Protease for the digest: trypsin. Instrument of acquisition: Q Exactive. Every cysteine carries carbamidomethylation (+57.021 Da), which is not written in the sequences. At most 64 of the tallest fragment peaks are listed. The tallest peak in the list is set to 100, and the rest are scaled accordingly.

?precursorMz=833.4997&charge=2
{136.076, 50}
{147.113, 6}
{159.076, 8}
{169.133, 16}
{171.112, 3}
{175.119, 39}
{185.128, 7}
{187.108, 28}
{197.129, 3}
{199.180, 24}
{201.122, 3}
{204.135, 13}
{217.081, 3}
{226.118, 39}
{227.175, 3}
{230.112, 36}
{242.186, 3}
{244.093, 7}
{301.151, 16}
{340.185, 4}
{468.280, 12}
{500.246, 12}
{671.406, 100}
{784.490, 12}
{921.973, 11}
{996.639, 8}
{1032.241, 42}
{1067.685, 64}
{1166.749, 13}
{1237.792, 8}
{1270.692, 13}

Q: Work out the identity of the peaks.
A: y(1) (147.113) | y(2) (204.135) | y(6) (671.406) | y(7) (784.490) | y(9) (996.639) | y(10) (1067.685) | y(11) (1166.749) | y(12) (1237.792) | b(2) (159.076) | b(3) (230.112) | b(4) (301.151) | b(6) (500.246) | y(2)-NH3 (187.108) | internal-AV (171.112) | internal-AL (185.128) | internal-LK (242.186) | internal-LPE (340.185) | internal-PELK (468.280)

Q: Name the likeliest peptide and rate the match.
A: TGAAQAVALVLPELKGK
Conf.: near certain, 99%

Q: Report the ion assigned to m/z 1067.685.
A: That's y(10) at m/z 1067.685, in other words the last 10 residues (ALVLPELKGK), charge 1+.

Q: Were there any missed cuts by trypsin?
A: Missed cleavage count: 1; located after K15.